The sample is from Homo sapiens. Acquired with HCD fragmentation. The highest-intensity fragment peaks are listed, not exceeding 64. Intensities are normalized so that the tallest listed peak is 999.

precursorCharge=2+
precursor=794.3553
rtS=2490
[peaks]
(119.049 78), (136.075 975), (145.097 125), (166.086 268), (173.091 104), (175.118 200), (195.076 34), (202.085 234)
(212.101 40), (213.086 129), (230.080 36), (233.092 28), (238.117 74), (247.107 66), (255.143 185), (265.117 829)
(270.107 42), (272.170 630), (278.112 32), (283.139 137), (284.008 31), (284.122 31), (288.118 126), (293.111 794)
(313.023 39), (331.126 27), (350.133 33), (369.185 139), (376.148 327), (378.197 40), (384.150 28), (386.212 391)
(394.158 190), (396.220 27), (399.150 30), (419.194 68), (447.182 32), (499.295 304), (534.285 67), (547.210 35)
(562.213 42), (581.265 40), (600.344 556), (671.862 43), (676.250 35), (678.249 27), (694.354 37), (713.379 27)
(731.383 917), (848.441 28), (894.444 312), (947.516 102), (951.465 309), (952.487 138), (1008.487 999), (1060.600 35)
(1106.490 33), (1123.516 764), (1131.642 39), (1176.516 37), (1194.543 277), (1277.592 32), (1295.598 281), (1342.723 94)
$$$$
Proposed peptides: {"YETADGGYMTLNPR": 0.99}
Mods: none
Chemical formula: C68H102N18O24S
Theoretical neutral mass: 1586.7035 Da
Error: -4.7 ppm
Bonds covered: 12 of 13
Observed mass: 1586.696 Da
Order not shown by the fragments: Y1-E2
Labelled peaks: immonium Y = 136.075, int(TA-CO) = 145.097, int(TA) = 173.091, y(1) = 175.118, int(NP) = 212.101, int(MT) = 233.092, y(2)-NH3 = 255.143, a(2) = 265.117, int(TAD-H2O) = 270.107, y(2) = 272.170, int(GGY) = 278.112, int(TAD) = 288.118, b(2) = 293.111, y(3)-NH3 = 369.185, b(3)-H2O = 376.148, y(3) = 386.212, b(3) = 394.158, b(4)-H2O = 447.182, y(4) = 499.295, b(5)-H2O = 562.213, y(5) = 600.344, b(7)-H2O = 676.250, y(6)-H2O = 713.379, y(6) = 731.383, y(7) = 894.444, y(8) = 951.465, y(9) = 1008.487, y(10)-NH3 = 1106.490, y(10) = 1123.516, y(11) = 1194.543, y(12)-H2O = 1277.592, y(12) = 1295.598